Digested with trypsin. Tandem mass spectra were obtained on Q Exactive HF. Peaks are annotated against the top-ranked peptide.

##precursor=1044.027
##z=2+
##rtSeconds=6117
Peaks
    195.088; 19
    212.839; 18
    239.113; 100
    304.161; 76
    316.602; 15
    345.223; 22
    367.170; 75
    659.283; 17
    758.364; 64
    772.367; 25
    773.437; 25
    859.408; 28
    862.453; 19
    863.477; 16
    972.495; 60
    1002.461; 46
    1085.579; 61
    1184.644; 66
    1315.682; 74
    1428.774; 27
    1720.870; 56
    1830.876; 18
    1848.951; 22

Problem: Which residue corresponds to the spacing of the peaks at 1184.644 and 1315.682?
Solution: That is a gap of 131.038, so it matches methionine (M) (residue mass 131.040).

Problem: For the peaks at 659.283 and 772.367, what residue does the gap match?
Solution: Difference 113.084, in line with leucine or isoleucine (L/I) (residue mass 113.084).

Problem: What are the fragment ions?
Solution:
mz,ion
304.161,y2 +ER
758.364,y6
859.408,y7 +T
972.495,y8 +L
1085.579,y9 +I
1184.644,y10 +V
1315.682,y11 +M
1428.774,y12 +L
1720.870,y14 +YE
1848.951,y15 +Q
239.113,b2 +TH
367.170,b3 +Q
659.283,b5 +YE
772.367,b6 +L
1002.461,b8 +MV

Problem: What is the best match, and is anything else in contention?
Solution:
  THQYELMVILTPEIDER (prob. 99%)